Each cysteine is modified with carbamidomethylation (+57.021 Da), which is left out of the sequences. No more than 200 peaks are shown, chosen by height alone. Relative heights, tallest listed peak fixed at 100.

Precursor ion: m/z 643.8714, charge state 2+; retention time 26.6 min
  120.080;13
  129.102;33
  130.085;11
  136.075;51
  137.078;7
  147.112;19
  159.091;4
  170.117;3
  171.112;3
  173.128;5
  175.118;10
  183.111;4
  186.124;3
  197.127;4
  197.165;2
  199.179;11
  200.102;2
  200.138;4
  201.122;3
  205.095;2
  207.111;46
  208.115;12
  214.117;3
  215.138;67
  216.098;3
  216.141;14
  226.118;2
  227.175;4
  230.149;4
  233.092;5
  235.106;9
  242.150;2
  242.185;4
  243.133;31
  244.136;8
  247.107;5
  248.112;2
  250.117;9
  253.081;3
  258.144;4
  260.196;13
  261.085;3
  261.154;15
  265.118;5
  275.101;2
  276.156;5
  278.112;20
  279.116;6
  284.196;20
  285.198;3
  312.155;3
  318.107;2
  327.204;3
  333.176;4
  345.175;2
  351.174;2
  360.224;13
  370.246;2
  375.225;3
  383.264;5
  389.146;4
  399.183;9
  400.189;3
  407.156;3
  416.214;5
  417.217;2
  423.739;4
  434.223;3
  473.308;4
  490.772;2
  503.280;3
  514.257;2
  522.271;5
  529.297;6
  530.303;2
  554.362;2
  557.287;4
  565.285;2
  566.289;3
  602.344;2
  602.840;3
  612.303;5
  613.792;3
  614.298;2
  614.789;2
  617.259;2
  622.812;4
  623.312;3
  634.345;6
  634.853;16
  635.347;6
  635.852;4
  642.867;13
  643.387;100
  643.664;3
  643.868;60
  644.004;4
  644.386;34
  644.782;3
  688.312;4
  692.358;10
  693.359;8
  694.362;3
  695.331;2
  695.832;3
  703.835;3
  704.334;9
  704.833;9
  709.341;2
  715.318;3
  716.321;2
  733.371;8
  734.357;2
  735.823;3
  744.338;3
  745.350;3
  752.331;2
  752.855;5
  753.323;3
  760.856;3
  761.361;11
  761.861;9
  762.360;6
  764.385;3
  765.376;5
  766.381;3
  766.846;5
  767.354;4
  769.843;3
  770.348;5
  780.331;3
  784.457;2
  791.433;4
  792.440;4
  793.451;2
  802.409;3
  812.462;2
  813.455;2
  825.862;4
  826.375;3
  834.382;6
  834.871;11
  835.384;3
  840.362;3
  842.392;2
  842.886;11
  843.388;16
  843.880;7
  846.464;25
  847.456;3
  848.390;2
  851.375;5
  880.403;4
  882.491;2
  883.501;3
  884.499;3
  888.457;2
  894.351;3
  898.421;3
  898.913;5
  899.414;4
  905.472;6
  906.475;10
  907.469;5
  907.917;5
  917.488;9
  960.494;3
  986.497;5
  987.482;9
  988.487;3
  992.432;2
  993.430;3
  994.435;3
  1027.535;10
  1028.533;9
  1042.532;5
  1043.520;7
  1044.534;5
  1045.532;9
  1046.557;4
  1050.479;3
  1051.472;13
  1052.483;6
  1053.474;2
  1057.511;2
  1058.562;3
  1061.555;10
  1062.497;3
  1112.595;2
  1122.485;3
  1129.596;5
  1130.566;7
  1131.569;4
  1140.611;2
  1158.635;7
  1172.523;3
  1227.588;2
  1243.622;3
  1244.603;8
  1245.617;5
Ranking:
- KLQALTEAGDIK - 99%
Modified residues: none
Chemical formula: C56H99N15O19
Theoretical neutral mass: 1285.7242 Da
Precursor error: +3.2 ppm
Backbone bonds with an ion: 9 of 11
Organism: Caenorhabditis elegans
Precursor neutral mass: 1285.728 Da
Interpreted peaks: y1 +K 147.112, y2 +I 260.196, y3 +D 375.225, y5 +AG 503.280, y7 +TE 733.371, y8 +L 846.464, y9 +A 917.488, y10 +Q 1045.532, y11 +L 1158.635, b2 +KL 242.185, b3 +Q 370.246, b5 +AL 554.362, b7 +TE 784.457, b10 +AGD 1027.535, b11 +I 1140.611, y1-H2O 129.102, y1-NH3 130.085, precursor-H2O^2 634.853, precursor^2 643.868, b10 iso1 1028.533

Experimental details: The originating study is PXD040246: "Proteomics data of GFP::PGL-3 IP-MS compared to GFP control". Derived from Caenorhabditis elegans. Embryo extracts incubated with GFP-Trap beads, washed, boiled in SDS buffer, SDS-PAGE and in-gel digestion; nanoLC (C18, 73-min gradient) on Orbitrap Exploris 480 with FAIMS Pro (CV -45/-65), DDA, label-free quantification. Recorded for this sample: material: embryos; treatment: heat stress (26 °C); extract: GFP-Trap immunoprecipitation. Peptides were generated by digestion with trypsin. Instrument: Orbitrap Exploris 480, HCD.